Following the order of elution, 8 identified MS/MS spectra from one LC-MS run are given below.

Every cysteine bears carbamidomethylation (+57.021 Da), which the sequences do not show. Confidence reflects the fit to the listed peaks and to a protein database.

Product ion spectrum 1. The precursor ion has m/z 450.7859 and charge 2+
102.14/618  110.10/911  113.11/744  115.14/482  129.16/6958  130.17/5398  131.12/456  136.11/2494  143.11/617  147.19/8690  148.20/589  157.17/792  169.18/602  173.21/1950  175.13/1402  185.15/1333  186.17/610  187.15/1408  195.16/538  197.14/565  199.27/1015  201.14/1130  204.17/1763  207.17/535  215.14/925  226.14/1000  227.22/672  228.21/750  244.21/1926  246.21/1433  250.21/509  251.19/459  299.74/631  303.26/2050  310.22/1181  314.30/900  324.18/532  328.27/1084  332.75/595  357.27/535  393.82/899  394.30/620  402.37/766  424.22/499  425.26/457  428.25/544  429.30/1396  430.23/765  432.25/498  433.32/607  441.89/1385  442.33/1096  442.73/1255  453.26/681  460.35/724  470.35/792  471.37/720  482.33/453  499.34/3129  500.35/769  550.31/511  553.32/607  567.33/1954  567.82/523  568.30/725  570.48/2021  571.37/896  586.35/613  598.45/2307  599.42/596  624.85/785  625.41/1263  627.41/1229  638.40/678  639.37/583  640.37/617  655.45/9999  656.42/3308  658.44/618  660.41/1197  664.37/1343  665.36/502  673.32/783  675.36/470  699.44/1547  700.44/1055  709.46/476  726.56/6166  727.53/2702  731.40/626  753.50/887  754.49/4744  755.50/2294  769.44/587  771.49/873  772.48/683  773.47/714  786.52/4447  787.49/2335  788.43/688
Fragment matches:
147.19,y1 +K
246.21,y2 +V
303.26,y3 +G
402.37,y4 +V
586.35,y6 +IA
428.25,b4
499.34,b5 +A
598.45,b6 +V
655.45,b7 +G
754.49,b8 +V
228.21,y2-H2O
197.14,b2-NH3
482.33,b5-NH3
638.40,b7-NH3
627.41,a7
129.16,a1 or y1-H2O
441.89,prec-H2O++
500.35,b5 isotope
599.42,b6 isotope
656.42,b7 isotope
755.50,b8 isotope
Interpretation: RGTIAVGVK
Est. probability: 0.99
Runners-up: -
Cleavages seen: 6 of 8

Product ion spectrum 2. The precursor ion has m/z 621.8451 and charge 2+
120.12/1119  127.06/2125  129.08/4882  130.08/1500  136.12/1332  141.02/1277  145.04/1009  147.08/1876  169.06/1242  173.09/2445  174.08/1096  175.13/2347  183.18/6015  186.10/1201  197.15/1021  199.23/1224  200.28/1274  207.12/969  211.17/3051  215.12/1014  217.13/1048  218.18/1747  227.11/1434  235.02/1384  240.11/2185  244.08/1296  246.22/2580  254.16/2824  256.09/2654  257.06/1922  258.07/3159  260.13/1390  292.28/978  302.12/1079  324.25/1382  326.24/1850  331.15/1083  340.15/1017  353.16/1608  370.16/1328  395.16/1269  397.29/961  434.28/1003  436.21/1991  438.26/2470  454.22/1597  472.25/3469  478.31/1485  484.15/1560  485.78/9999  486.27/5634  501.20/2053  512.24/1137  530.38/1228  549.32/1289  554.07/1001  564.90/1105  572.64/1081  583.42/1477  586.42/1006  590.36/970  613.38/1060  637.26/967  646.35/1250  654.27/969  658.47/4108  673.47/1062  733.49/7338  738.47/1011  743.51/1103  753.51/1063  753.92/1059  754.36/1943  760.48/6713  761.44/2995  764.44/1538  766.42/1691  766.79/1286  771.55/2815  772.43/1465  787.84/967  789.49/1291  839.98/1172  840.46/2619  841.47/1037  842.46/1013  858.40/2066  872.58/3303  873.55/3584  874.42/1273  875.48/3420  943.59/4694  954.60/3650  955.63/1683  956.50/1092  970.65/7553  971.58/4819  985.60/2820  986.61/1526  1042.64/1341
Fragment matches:
175.13,y1 +R
530.38,y4 +QNL
658.47,y5 +Q
771.55,y6 +I
872.58,y7 +T
985.60,y8 +L
258.07,b2 +EQ
472.25,b4 +LT
240.11,b2-H2O
353.16,b3-H2O
454.22,b4-H2O
772.43,y6 isotope
986.61,y8 isotope
Interpretation: EQLTIQQNLR
Est. probability: 0.90
Runners-up: -
Cleavages seen: 6 of 9

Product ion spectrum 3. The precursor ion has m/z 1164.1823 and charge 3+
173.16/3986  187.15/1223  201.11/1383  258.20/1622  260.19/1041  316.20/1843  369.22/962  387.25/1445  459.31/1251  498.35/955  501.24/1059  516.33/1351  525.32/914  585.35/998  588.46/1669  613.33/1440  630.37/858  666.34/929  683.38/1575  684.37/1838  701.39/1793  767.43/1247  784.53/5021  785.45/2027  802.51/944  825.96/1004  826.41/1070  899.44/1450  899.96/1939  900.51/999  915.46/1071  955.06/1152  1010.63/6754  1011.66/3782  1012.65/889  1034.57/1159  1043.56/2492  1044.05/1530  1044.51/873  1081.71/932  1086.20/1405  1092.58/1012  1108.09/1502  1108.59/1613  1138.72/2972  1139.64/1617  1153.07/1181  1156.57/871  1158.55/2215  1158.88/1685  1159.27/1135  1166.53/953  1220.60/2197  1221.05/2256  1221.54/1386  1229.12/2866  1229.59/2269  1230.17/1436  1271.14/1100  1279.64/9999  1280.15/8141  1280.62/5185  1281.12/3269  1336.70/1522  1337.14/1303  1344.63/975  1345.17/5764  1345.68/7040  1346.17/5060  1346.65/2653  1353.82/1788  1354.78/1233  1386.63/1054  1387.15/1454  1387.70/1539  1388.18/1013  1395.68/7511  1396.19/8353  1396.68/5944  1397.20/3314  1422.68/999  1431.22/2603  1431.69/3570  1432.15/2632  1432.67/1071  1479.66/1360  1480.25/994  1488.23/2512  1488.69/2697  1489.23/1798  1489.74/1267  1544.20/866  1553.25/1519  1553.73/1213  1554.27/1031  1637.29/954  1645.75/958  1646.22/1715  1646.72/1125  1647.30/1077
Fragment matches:
260.19,y2 +IK
459.31,y4 +QA
588.46,y5 +E
784.53,y7 +PV
1010.63,y9 +PE
1081.71,y10 +A
1138.72,y11 +G
1353.82,y13 +SQ
825.96,y15++ +CH
899.44,y16++ +F
1043.56,y18++ +CQ
1108.09,y19++ +E
1229.12,y21++ +QN
1279.64,y22++ +T
1345.17,y23++ +M
1395.68,y24++ +T
1431.22,y25++ +A
1488.23,y26++ +N
1645.75,y29++ +GEE
201.11,b2 +SI
258.20,b3 +G
387.25,b4 +E
516.33,b5 +E
630.37,b6 +N
701.39,b7 +A
802.51,b8 +T
1034.57,b10 +MT
369.22,b4-H2O
498.35,b5-H2O
613.33,b6-NH3
683.38,b7-H2O
684.37,b7-NH3
915.46,b9-H2O
173.16,a2
1158.55,prec-H2O+++
785.45,y7 isotope
1011.66,y9 isotope
1139.64,y11 isotope
1354.78,y13 isotope
Interpretation: SIGEENATMTQNECQFCHSQGAPEPVEQAIK
Est. probability: 0.99
Runners-up: -
Cleavages seen: 21 of 30

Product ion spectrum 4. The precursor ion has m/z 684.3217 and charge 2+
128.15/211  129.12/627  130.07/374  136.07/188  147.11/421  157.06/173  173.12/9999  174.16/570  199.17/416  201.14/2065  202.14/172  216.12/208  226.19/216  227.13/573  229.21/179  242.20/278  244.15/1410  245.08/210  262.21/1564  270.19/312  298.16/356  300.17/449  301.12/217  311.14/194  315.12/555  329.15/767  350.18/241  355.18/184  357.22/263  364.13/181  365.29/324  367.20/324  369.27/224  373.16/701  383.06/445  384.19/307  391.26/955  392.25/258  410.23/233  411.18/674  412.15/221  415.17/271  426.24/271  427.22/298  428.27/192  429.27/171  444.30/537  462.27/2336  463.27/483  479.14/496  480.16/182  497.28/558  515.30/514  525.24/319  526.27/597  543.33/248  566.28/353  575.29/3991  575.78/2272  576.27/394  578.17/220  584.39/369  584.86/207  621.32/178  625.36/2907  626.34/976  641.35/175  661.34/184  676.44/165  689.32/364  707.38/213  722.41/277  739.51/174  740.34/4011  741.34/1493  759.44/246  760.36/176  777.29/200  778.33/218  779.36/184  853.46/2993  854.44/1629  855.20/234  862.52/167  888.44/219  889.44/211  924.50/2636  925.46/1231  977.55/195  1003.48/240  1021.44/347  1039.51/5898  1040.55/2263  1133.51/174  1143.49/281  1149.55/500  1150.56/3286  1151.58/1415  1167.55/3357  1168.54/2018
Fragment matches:
147.11,y1 +K
262.21,y2 +D
391.26,y3 +E
462.27,y4 +A
625.36,y5 +Y
740.34,y6 +D
853.46,y7 +L
924.50,y8 +A
1039.51,y9 +D
1167.55,y10 +Q
201.14,b2 +SI
329.15,b3 +Q
515.30,b5 +DA
977.55,b9
129.12,y1-H2O
244.15,y2-H2O
373.16,y3-H2O
722.41,y6-H2O
1021.44,y9-H2O
1149.55,y10-H2O
1150.56,y10-NH3
575.29,y10-H2O++
426.24,b4-H2O
497.28,b5-H2O
888.44,b8-H2O
173.12,a2
392.25,y3 isotope
463.27,y4 isotope
626.34,y5 isotope
741.34,y6 isotope
854.44,y7 isotope
925.46,y8 isotope
1040.55,y9 isotope
1151.58,y10-NH3 isotope
1168.54,y10 isotope
Interpretation: SIQDALDYAEDK
Est. probability: 0.99
Runners-up: -
Cleavages seen: 10 of 11

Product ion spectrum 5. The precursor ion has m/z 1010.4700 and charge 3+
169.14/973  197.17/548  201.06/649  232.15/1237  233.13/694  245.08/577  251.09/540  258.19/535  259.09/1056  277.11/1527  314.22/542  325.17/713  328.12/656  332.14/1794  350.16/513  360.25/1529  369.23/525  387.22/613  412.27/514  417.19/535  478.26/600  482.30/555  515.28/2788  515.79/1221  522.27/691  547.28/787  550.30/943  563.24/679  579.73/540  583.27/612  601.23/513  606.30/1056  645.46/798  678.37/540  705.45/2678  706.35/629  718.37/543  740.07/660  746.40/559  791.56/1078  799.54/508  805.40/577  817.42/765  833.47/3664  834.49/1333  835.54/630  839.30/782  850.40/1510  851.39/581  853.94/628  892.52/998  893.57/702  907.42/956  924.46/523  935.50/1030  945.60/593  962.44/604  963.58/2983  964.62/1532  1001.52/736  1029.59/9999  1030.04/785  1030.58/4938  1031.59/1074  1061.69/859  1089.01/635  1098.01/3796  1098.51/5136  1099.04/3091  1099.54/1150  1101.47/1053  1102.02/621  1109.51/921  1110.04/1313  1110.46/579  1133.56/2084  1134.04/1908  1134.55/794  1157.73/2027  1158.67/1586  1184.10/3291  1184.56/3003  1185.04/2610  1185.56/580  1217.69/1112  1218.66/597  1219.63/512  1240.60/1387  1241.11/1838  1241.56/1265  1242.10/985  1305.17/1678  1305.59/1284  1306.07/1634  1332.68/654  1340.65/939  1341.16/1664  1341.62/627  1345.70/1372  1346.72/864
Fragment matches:
232.15,y2 +GR
705.45,y7
833.47,y8 +Q
1029.59,y10 +PV
515.28,y10++
1217.69,y12 +GM
1332.68,y13 +D
1241.11,y23++
678.37,b6
791.56,b7 +I
892.52,b8 +T
963.58,b9 +A
945.60,b9-H2O
935.50,b17++ or a9
706.35,y7 isotope
834.49,y8 isotope
893.57,b8 isotope
964.62,b9 isotope
1218.66,y12 isotope
Interpretation: KYSVAEITAPETYDEDGMPVQGGLMDGR
Est. probability: 0.99
Runners-up: -
Cleavages seen: 11 of 27

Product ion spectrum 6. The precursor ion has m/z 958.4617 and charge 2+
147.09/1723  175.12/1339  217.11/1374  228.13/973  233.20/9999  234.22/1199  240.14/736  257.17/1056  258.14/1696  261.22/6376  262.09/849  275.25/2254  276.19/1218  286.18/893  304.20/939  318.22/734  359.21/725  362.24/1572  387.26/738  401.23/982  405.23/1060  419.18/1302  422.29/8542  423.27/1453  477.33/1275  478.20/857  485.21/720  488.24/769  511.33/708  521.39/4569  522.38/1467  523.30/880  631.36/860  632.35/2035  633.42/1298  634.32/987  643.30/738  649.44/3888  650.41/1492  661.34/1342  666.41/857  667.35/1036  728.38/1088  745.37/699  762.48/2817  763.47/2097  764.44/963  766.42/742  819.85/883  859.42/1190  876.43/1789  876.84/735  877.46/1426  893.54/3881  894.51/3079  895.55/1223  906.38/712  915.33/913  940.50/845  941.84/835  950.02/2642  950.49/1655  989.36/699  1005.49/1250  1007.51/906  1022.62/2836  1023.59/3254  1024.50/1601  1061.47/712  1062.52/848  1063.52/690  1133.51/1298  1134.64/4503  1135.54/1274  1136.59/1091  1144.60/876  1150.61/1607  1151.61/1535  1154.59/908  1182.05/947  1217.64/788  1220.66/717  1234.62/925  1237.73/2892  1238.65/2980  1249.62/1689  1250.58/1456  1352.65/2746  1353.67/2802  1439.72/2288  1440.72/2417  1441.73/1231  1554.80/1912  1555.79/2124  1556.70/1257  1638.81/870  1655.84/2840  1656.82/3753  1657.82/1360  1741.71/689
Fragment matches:
147.09,y1 +K
275.25,y2 +Q
422.29,y3 +F
521.39,y4 +V
649.44,y5 +Q
762.48,y6 +L
893.54,y7 +M
1022.62,y8 +E
1150.61,y9 +Q
1237.73,y10 +S
1352.65,y11 +D
1439.72,y12 +S
1554.80,y13 +D
1655.84,y14 +T
261.22,b2 +FL
362.24,b3 +T
477.33,b4 +D
766.42,b7 +SDS
1023.59,b9 +QE
1154.59,b10 +M
257.17,y2-H2O
631.36,y5-H2O
745.37,y6-NH3
1220.66,y10-NH3
1638.81,y14-NH3
661.34,b6-H2O
876.43,b8-H2O
1005.49,b9-H2O
1249.62,b11-H2O
233.20,a2
423.27,y3 isotope
522.38,y4 isotope
650.41,y5 isotope
1024.50,b9 isotope
1353.67,y11 isotope
1440.72,y12 isotope
1555.79,y13 isotope
Interpretation: FLTDSDSQEMLQVFQK
Est. probability: 0.99
Runners-up: -
Cleavages seen: 14 of 15

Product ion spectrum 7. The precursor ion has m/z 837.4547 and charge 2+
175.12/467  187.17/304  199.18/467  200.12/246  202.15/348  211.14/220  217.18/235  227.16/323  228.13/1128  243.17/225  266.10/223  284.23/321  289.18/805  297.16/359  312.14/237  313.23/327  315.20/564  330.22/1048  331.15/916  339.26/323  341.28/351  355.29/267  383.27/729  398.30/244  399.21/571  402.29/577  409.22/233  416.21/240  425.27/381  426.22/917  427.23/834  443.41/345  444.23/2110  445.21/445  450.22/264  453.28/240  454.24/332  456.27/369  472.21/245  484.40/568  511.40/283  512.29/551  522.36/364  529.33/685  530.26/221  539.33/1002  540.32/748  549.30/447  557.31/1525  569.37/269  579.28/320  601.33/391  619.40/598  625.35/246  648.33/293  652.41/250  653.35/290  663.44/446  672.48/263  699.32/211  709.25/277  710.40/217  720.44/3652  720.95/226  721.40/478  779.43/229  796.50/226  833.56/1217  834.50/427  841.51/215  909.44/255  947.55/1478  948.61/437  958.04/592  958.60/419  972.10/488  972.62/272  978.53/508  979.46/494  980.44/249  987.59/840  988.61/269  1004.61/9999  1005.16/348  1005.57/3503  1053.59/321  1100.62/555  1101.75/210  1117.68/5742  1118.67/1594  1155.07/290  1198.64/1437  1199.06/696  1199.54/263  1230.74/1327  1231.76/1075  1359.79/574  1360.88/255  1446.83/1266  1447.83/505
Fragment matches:
175.12,y1 +R
289.18,y2 +N
402.29,y3 +I
549.30,y4 +F
663.44,y5 +N
720.44,y6 +G
833.56,y7 +L
947.55,y8 +N
1004.61,y9 +G
1117.68,y10 +I
1230.74,y11 +L
1359.79,y12 +E
1446.83,y13 +S
228.13,b2 +IN
315.20,b3 +S
444.23,b4 +E
557.31,b5 +L
841.51,b8 +IGN
987.59,y9-NH3
1100.62,y10-NH3
211.14,b2-NH3
297.16,b3-H2O
426.22,b4-H2O
539.33,b5-H2O
652.41,b6-H2O
653.35,b6-NH3
416.21,a4
529.33,a5
445.21,b4 isotope
834.50,y7 isotope
948.61,y8 isotope
988.61,y9-NH3 isotope
1101.75,y10-NH3 isotope
1118.67,y10 isotope
1231.76,y11 isotope
1360.88,y12 isotope
1447.83,y13 isotope
Interpretation: INSELIGNLGNFINR
Est. probability: 0.99
Runners-up: -
Cleavages seen: 13 of 14

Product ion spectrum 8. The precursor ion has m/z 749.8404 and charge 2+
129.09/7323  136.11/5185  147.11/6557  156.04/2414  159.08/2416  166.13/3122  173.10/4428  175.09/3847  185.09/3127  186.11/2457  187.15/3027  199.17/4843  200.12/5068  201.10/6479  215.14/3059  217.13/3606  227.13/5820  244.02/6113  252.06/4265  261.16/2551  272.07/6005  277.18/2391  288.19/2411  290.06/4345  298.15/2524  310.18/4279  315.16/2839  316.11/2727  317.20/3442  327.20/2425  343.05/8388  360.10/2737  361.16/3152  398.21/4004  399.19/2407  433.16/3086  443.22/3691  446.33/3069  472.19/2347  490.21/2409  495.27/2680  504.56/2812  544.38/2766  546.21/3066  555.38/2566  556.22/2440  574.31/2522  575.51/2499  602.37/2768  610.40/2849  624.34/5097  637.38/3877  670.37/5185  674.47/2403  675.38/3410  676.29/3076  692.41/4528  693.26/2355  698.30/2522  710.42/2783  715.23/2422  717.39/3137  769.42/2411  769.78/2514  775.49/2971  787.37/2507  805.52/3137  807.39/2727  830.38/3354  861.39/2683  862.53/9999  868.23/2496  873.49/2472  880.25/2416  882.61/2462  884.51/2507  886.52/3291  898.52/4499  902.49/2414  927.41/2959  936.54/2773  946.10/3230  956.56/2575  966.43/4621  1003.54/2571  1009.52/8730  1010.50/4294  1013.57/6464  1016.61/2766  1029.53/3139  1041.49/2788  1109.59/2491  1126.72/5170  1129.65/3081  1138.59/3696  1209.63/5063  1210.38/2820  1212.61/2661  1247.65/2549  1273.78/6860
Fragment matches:
147.11,y1 +K
446.33,y3 +WI
692.41,y5 +DM
805.52,y6 +L
862.53,y7 +G
1009.52,y8 +F
1138.59,y9 +E
1209.63,y10 +A
290.06,b2 +EC
361.16,b3 +A
490.21,b4 +E
637.38,b5 +F
807.39,b7 +GL
129.09,y1-H2O
272.07,b2-H2O
472.19,b4-H2O
159.08,immonium W
693.26,y5 isotope
1010.50,y8 isotope
Interpretation: ECAEFGLDMWIK
Est. probability: 0.98
Runners-up: -
Cleavages seen: 8 of 11

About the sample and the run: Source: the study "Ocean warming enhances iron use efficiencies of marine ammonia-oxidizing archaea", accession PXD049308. The sample is from Nitrosopumilus maritimus SCM1. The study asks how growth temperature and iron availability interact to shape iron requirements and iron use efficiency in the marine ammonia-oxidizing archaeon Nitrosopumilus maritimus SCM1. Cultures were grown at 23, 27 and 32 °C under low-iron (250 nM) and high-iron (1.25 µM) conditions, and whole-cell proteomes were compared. Conditions of this sample: strain: SCM1; material: whole cells; medium: trace metal clean medium with 1 mM ammonia. Proteins were digested with trypsin. MS used: Orbitrap Fusion. Low-resolution MS/MS; allow 0.5 m/z on fragment masses.